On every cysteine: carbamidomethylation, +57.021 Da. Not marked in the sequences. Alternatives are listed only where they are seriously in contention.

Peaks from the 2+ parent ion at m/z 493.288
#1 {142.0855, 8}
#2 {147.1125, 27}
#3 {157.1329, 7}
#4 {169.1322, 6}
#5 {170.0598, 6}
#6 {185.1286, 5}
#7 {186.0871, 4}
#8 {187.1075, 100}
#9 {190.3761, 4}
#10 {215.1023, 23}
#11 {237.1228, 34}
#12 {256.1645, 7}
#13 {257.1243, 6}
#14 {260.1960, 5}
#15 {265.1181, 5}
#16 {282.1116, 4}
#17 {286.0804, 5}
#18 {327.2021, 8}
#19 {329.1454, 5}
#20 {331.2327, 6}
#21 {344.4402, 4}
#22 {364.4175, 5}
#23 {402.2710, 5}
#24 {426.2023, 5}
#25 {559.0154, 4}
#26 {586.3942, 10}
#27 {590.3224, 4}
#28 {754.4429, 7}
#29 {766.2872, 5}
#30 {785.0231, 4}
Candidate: DVNAAIAAIK (confidence 0.99)
Formula: C43H76N12O14
Calculated monoisotopic mass: 984.5604 Da
Intensity explained: 69%
Cleavages seen: 7 of 9
Measured neutral mass: 984.561 Da
Peak annotations:
#1 {142.0855, 8} unknown
#2 {147.1125, 27} y1
#3 {157.1329, 7} int. AI-CO
#4 {169.1322, 6} unknown
#5 {170.0598, 6} unknown
#6 {185.1286, 5} int. AI
#7 {186.0871, 4} int. NA
#8 {187.1075, 100} a2
#9 {190.3761, 4} unknown
#10 {215.1023, 23} b2
#11 {237.1228, 34} unknown
#12 {256.1645, 7} int. AAI
#13 {257.1243, 6} int. NAA
#14 {260.1960, 5} y2
#15 {265.1181, 5} unknown
#16 {282.1116, 4} unknown
#17 {286.0804, 5} unknown
#18 {327.2021, 8} int. AAIA
#19 {329.1454, 5} b3
#20 {331.2327, 6} y3
#21 {344.4402, 4} unknown
#22 {364.4175, 5} unknown
#23 {402.2710, 5} y4
#24 {426.2023, 5} unknown
#25 {559.0154, 4} unknown
#26 {586.3942, 10} y6
#27 {590.3224, 4} unknown
#28 {754.4429, 7} y8-NH3
#29 {766.2872, 5} unknown
#30 {785.0231, 4} unknown

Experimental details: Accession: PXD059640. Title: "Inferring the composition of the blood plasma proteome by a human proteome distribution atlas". Species sampled: Homo sapiens. The protease here was trypsin. How were the spectra acquired? On Q Exactive, using HCD.